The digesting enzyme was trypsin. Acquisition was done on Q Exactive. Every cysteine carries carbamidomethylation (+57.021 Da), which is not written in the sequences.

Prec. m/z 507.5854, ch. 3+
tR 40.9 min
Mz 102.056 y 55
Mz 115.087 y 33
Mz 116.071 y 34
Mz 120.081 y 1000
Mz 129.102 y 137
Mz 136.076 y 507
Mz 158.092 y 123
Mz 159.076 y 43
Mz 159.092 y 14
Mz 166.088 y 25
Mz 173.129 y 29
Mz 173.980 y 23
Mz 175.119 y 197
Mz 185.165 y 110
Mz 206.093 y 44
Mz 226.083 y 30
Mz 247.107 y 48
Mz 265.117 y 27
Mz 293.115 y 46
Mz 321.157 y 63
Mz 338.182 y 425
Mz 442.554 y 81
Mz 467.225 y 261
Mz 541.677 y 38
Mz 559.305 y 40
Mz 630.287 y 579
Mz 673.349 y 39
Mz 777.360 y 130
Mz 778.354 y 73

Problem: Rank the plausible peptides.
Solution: KTTVENAFYEYR (0.99)

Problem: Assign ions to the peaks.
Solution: {"imm. F": 120.081, "y4": 630.287, "imm. Y": 136.076, "y2": 338.182, "y3": 467.225, "y1": 175.119, "y5": 777.360, "y1-NH3": 158.092, "y2-NH3": 321.157, "imm. E": 102.056, "int YE": 293.115, "b5": 559.305, "b6": 673.349, "int YE-CO": 265.117}